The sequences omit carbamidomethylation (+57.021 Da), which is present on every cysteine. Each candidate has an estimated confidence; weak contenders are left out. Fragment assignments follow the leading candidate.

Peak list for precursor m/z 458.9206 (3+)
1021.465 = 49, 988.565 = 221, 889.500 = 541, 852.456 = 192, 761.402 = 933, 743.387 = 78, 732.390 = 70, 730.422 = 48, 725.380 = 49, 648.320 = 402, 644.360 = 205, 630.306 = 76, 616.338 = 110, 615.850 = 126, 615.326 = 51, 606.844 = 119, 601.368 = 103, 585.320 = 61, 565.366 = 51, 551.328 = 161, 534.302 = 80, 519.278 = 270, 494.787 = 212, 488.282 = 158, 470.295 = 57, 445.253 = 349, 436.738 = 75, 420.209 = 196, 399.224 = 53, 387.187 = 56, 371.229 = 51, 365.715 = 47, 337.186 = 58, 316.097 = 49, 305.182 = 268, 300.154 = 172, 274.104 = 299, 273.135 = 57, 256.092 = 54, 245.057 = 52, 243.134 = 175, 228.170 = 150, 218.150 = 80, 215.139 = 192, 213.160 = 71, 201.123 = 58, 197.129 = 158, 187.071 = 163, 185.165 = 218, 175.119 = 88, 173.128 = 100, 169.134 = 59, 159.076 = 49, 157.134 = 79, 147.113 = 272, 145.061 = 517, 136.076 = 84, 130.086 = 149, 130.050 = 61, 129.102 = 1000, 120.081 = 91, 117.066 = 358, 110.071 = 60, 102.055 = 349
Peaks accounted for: 129.10 is y(1)-H2O+, 761.40 is y(7)+, 889.50 is y(8)+, 145.06 is b(2)+, 648.32 is y(6)+, 117.07 is a(2)+, 102.06 is imm. E, 445.25 is y(8)++, 274.10 is b(3)+, 147.11 is y(1)+, 519.28 is y(5)+, 305.18 is y(3)+, 988.57 is y(9)+, 185.17 is int IV-CO, 494.79 is y(9)++, 644.36 is y(12)++, 420.21 is y(4)+, 215.14 is int EI-CO, 243.13 is int EI, 300.15 is int GEI, 187.07 is int GE, 551.33 is y(10)++, 228.17 is int VK, 130.09 is y(1)-NH3+, 615.85 is y(11)++, 606.84 is y(11)-H2O++, 218.15 is y(2)+, 743.39 is y(7)-H2O+, 630.31 is y(6)-H2O+, 436.74 is y(8)-NH3++, 213.16 is int IV, 201.12 is y(2)-NH3+, 470.30 is int EIVK, 387.19 is b(4)+, 256.09 is b(3)-H2O+, 399.22 is int GEIV, 371.23 is int KLE, 159.08 is int SA
Suggested sequence: SGEIVKLEVDSAK (99%)
Mods: none
Molecular formula: C59H103N15O22
Calculated mass: 1373.7402 Da
Precursor mass error: -0.2 ppm
Explained intensity: 81%
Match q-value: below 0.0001
Source protein: Dihydrolipoyl dehydrogenase (SMACR_08297, A0A8S8ZJB7)
Measured neutral mass: 1373.740 Da
Order not fixed by the main ion series: none

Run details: The sample comes from Sordaria macrospora. Conditions of this sample: strain: R19027 (wild type); genotype: wild type; genome: PRJNA391581; material: mycelium; time: 7 days; medium: BMM liquid medium; method: trypsin digestion, pH 8. Cleavage enzyme: trypsin.